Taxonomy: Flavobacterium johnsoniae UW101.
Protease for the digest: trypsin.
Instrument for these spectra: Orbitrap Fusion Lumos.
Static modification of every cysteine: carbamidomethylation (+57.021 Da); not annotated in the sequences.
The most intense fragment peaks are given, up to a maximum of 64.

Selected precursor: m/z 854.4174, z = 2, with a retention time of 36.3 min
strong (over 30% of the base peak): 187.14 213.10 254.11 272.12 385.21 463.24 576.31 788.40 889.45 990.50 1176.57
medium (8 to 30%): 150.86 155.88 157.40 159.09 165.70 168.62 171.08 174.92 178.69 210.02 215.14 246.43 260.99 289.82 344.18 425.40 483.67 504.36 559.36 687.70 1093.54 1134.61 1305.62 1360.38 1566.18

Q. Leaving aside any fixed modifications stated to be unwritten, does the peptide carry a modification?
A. None.

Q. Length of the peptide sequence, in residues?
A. A total of 15 residues.

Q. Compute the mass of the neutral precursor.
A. First m/z − 1.00728, then × 2: 1706.820 Da.

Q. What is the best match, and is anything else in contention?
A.
1) STTLEWTTPVEHIHG, secure

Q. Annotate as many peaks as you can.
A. immonium W at 159.09 | b2-H2O at 171.08 | TL-CO internal at 187.14 | y2 at 213.10 | TL internal at 215.14 | b3-H2O at 272.12 | TLE internal at 344.18 | b4-H2O at 385.21 | y4 at 463.24 | PVEHI internal at 576.31 | y7 at 788.40 | y8 at 889.45 | y9 at 990.50 | y10 at 1176.57 | y11 at 1305.62

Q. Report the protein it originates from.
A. Cytochrome-c oxidase (Fjoh_1641, A5FJE4), residues 545 to 559.